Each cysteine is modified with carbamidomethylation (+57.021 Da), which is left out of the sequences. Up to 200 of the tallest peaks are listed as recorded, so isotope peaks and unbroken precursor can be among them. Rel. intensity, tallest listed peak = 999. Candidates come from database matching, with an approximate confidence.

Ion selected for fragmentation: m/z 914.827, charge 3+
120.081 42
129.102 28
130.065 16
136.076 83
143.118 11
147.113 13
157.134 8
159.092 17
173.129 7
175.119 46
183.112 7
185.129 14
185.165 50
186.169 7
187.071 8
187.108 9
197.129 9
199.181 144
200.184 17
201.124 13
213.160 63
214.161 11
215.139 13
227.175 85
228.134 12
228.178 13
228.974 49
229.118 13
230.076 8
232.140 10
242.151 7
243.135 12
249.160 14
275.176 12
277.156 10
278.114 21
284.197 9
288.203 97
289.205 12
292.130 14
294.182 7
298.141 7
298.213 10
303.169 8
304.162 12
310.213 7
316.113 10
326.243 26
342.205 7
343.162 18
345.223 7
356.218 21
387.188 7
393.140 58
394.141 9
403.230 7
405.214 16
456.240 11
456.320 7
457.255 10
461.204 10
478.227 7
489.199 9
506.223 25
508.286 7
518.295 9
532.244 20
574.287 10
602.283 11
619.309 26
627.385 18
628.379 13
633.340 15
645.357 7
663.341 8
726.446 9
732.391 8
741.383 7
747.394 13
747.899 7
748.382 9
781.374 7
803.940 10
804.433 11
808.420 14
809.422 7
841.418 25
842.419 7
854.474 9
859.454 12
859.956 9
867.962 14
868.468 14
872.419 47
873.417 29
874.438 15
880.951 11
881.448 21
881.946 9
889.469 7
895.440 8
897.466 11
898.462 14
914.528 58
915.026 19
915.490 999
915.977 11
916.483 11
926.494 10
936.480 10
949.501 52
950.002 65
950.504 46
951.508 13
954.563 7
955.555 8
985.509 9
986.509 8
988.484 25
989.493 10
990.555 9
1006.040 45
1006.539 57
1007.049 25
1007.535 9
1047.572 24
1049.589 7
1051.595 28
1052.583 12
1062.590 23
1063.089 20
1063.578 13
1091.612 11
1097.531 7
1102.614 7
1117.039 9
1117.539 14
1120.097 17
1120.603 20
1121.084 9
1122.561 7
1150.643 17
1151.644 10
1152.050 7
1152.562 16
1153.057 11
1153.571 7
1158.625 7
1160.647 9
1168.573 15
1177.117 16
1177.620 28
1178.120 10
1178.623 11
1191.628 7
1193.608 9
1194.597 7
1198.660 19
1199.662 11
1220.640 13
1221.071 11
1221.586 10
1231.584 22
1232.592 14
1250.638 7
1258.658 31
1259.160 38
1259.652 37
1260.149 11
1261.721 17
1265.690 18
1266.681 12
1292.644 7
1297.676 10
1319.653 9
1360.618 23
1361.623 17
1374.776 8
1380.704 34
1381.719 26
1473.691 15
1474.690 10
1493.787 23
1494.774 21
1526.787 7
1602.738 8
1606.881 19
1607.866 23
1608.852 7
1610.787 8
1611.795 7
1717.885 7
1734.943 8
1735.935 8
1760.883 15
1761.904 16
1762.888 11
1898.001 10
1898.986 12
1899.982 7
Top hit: IIYNDIIYQLIDDTIKYIEDLR (prob. 99%)
Modified residues: none
Chemical formula: C127H200N28O39
Calculated monoisotopic mass: 2741.4527 Da
Matched intensity: 35%
Backbone bonds with an ion: 18 of 21
Measured neutral mass: 2741.459 Da
Labelled peaks: imm(Y) at 136.08, y1 at 175.12, a2 at 199.18, a2+i at 200.18, b2 at 227.18, b2+i at 228.18, y2 at 288.20, y2+i at 289.21, int. DII at 342.21, int. NDI at 343.16, int. YND at 393.14, int. YND+i at 394.14, y3 at 403.23, int. IYQ at 405.21, int. IYND at 506.22, int. IIYQ at 518.30, b5-NH3 at 602.28, b5 at 619.31, y10²⁺ at 633.34, y5 at 645.36, b6 at 732.39, y12²⁺ at 747.39, y12²⁺+i at 747.90, y13²⁺ at 803.94, y6 at 808.42, y6+i at 809.42, y14-NH3²⁺ at 859.45, y14-NH3²⁺+i at 859.96, y14²⁺ at 867.96, y14²⁺+i at 868.47, y15²⁺ at 949.50, y15²⁺+i at 950.00, y15²⁺+2i at 950.50, y16²⁺ at 1006.04, y16²⁺+i at 1006.54, y16²⁺+2i at 1007.05, y8 at 1049.59, y17²⁺ at 1062.59, y17²⁺+i at 1063.09, y18²⁺ at 1120.10, y18²⁺+i at 1120.60, y9 at 1150.64, y9+i at 1151.64, y19²⁺ at 1177.12, y19²⁺+i at 1177.62, y19²⁺+2i at 1178.12, y19²⁺+3i at 1178.62, y20²⁺ at 1258.66, y20²⁺+i at 1259.16, y20²⁺+2i at 1259.65, y20²⁺+3i at 1260.15, y10 at 1265.69, y11 at 1380.70, y11+i at 1381.72, y12 at 1493.79, y13 at 1606.88, y14-NH3 at 1717.89, y14 at 1734.94, y14+i at 1735.94, y15 at 1898.00

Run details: The sample: organism: Metallosphaera javensis; material: whole cells; treatment: none (host monoculture). Protein digestion was performed with trypsin. Spectra were recorded on Orbitrap Exploris 480 using HCD fragmentation.